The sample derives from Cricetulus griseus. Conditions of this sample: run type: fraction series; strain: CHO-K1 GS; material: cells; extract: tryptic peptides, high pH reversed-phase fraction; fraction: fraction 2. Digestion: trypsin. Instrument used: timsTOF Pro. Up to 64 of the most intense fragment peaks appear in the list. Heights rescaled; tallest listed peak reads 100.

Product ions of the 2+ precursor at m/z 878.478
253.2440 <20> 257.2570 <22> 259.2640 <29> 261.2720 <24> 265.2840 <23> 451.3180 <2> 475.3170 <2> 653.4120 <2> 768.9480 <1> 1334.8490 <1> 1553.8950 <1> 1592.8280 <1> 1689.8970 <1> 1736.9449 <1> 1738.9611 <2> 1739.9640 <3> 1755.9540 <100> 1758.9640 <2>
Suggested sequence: (tmtpro)-AVAGGDEQAAMK(tmtpro)
Chance of being right: 60%
Lower-ranked matches: n/a
Precursor neutral mass: 1754.941 Da
Fragment annotation: y1 (451.3180), b2 (475.3170), precursor (1755.9540)